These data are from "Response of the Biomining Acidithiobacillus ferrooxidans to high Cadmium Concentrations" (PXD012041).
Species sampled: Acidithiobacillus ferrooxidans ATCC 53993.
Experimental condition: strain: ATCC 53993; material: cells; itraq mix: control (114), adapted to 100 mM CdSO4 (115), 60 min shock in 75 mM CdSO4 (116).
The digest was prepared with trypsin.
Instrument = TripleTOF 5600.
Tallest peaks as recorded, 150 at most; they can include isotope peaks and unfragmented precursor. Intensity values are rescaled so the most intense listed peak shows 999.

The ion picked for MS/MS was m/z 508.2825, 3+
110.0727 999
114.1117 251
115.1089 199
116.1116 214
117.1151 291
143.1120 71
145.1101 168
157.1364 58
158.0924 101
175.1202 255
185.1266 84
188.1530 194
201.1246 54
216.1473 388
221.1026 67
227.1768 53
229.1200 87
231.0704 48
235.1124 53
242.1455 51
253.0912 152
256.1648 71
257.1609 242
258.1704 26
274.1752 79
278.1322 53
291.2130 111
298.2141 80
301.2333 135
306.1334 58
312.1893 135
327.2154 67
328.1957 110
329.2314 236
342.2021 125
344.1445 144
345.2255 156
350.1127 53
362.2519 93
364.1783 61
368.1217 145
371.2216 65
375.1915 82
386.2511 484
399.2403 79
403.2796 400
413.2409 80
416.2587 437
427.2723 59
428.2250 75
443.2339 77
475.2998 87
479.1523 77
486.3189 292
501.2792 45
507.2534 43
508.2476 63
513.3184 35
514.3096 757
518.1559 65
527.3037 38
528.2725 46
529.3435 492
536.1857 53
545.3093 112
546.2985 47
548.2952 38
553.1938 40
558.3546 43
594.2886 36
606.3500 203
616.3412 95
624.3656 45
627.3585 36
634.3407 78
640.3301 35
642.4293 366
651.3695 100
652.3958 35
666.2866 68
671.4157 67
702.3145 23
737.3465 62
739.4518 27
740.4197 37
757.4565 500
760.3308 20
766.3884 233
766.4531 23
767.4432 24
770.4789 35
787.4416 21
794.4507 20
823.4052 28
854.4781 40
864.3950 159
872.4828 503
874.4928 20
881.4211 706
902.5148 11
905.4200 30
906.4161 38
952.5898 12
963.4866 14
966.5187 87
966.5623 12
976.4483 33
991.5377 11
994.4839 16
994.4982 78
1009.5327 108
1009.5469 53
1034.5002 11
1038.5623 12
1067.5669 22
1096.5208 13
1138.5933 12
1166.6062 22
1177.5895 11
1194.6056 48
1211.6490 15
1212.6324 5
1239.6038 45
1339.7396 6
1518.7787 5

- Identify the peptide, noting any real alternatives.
  [+144.1021]-AIGQHDDLLAAVR - 99%

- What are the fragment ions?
  Imm-H at 110.0727 | tag reporter at 114.1117 | tag reporter at 115.1089 | tag reporter at 116.1116 | tag reporter at 117.1151 | tag ion at 145.1101 | y1-17 at 158.0924 | y1 at 175.1202 | int LA at 185.1266 | a1 at 188.1530 | int DL-28 at 201.1246 | b1 at 216.1473 | int LL at 227.1768 | int DL at 229.1200 | int HD at 253.0912 | int LAA at 256.1648 | y2-17 at 257.1609 | int LLA at 298.2141 | a2 at 301.2333 | y3-18 at 327.2154 | y3-17 at 328.1957 | b2 at 329.2314 | int DLL at 342.2021 | int DDL at 344.1445 | y3 at 345.2255 | int HDD at 368.1217 | b6-17^2 at 375.1915 | b3 at 386.2511 | y4-17 at 399.2403 | int DLLA at 413.2409 | y4 at 416.2587 | y8-17^2 at 428.2250 | a4 at 486.3189 | b4 at 514.3096 | y5 at 529.3435 | b11-18^2 at 616.3412 | b5-17 at 634.3407 | y6 at 642.4293 | b5 at 651.3695 | y7-18 at 739.4518 | y7-17 at 740.4197 | y7 at 757.4565 | b6 at 766.3884 | y8-18 at 854.4781 | b7-17 at 864.3950 | y8 at 872.4828 | b7 at 881.4211 | y9-18 at 991.5377 | b8 at 994.4982 | y9 at 1009.5469 | y11-17 at 1177.5895 | y11 at 1194.6056

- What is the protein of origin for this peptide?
  DUF493 domain-containing protein (DN052_09195, A0A2W1KMQ7), residues 19 to 31.